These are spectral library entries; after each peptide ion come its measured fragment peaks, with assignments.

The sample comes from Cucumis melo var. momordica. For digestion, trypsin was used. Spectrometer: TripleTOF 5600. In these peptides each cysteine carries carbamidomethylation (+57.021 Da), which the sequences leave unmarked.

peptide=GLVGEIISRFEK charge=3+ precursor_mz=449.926
x=102.055 y=4 = immonium E
x=120.083 y=21 = immonium F
x=129.105 y=7 = y1-H2O+
x=130.077 y=8
x=143.120 y=100 = a2+
x=147.114 y=10 = y1+
x=157.097 y=5 = int VG
x=159.077 y=3 = int GE-CO
x=171.115 y=47 = b2+
x=185.167 y=3
x=187.074 y=5 = int GE
x=211.897 y=6
x=215.134 y=3
x=233.168 y=7
x=244.133 y=3
x=258.149 y=4 = y2-H2O+
x=261.160 y=4
x=272.174 y=4
x=286.141 y=20 = int VGE
x=288.204 y=4
x=296.874 y=21
x=300.158 y=13 = int GEI
x=367.751 y=3
x=371.230 y=3
x=373.867 y=4
x=399.227 y=4 = int LVGE
x=401.285 y=3
x=409.763 y=8
x=409.870 y=5
x=432.212 y=3
x=446.770 y=8 = y7++
x=458.309 y=16
x=527.324 y=3
x=545.341 y=17
x=573.279 y=5
x=587.324 y=4
x=590.345 y=7
x=601.781 y=9
x=602.267 y=3
x=605.330 y=3
x=610.379 y=2
x=633.349 y=4
x=642.348 y=4
x=646.395 y=11
x=656.364 y=3
x=666.360 y=45 = y5+
x=762.435 y=5
x=779.451 y=60 = y6+
x=835.401 y=2
x=871.513 y=3
x=874.514 y=4 = y7-H2O+
x=889.513 y=4
x=892.531 y=39 = y7+
x=899.288 y=3
x=902.534 y=3
x=932.497 y=5
x=976.555 y=5
x=1021.577 y=8 = y8+
x=1021.604 y=8
x=1031.559 y=7
x=1049.599 y=3
x=1078.600 y=77 = y9+
x=1078.605 y=10
x=1177.668 y=83 = y10+
P(correct): 0.99

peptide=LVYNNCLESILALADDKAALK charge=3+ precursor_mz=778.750
x=120.080 y=15
x=129.105 y=12
x=130.067 y=15
x=136.077 y=51 = immonium Y
x=147.111 y=12 = y1+
x=159.092 y=15
x=183.126 y=12
x=185.165 y=90 = a2+
x=187.148 y=18
x=213.161 y=75 = b2+
x=242.152 y=12
x=244.133 y=14
x=246.149 y=12
x=260.205 y=12
x=275.128 y=15
x=278.116 y=21
x=294.152 y=12
x=357.690 y=15
x=359.133 y=14
x=388.165 y=9 = int NCL
x=389.146 y=12
x=411.215 y=15
x=428.190 y=18
x=500.207 y=13
x=503.244 y=12
x=504.233 y=9
x=516.247 y=12
x=530.357 y=18 = y5+
x=593.224 y=12
x=657.305 y=12
x=671.315 y=15
x=685.363 y=15
x=714.378 y=97
x=721.316 y=12
x=722.359 y=37
x=727.340 y=15
x=729.393 y=12
x=743.391 y=12 = y7-NH3+
x=747.344 y=15
x=760.418 y=15 = y7+
x=769.388 y=12
x=814.395 y=18
x=830.376 y=15
x=831.453 y=60 = y8+
x=920.514 y=17
x=934.461 y=57
x=944.543 y=100 = y9+
x=980.495 y=9
x=998.466 y=22
x=1006.474 y=15 = b8+
x=1015.581 y=68 = y10+
x=1053.567 y=15
x=1069.559 y=9
x=1075.500 y=15 = b9-H2O+
x=1094.494 y=18
x=1128.670 y=48 = y11+
x=1189.565 y=12 = b10-NH3+
x=1241.730 y=18 = y12+
x=1275.597 y=12
x=1328.777 y=41 = y13+
x=1457.825 y=33 = y14+
x=1845.967 y=16
x=1958.993 y=55 = y18+
x=2122.090 y=77 = y19+
P(correct): 0.99

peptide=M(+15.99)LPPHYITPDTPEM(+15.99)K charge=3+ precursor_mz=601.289
x=110.070 y=8 = immonium H
x=120.080 y=15
x=129.103 y=9 = y1-H2O+
x=130.069 y=6
x=136.075 y=19 = immonium Y
x=147.111 y=4 = y1+
x=159.088 y=4
x=169.135 y=19
x=177.105 y=5
x=198.090 y=5
x=233.132 y=75 = a2+
x=235.119 y=5 = int PH
x=261.127 y=22 = b2+
x=294.152 y=10 = y2+
x=298.141 y=5
x=345.220 y=5
x=417.187 y=17 = y7++
x=427.180 y=6
x=456.245 y=10 = y4-CH4SO+
x=460.244 y=10
x=467.716 y=4 = y8++
x=495.239 y=6
x=515.245 y=5 = y9-H2O++
x=520.245 y=9 = y4+
x=528.296 y=6
x=547.219 y=4
x=557.294 y=4 = y5-CH4SO+
x=573.340 y=8
x=580.313 y=5
x=584.291 y=6
x=592.288 y=6 = b5+
x=608.320 y=10 = int PPHYI
x=610.312 y=4
x=613.284 y=5
x=621.289 y=35 = y5+
x=665.320 y=5 = y11-H2O++
x=688.365 y=12
x=691.355 y=16 = b6-CH4SO+
x=691.360 y=7
x=709.364 y=21 = int PPHYIT
x=721.363 y=4
x=722.841 y=4 = y12++
x=727.353 y=6 = a6+
x=736.322 y=13 = y6+
x=755.348 y=4 = b6+
x=759.400 y=14
x=769.378 y=12
x=833.367 y=59 = y7+
x=868.427 y=7 = b7+
x=870.409 y=10
x=888.443 y=24
x=921.447 y=13
x=934.424 y=20 = y8+
x=951.479 y=5 = b8-H2O+
x=969.493 y=11 = b8+
x=983.509 y=4 = y9-CH4SO+
x=987.513 y=9
x=1022.506 y=9
x=1047.504 y=8 = y9+
x=1184.584 y=24
x=1210.559 y=7 = y10+
x=1347.623 y=12 = y11+
x=1477.736 y=21 = y13-CH4SO+
x=1541.721 y=100 = y13+
P(correct): 0.99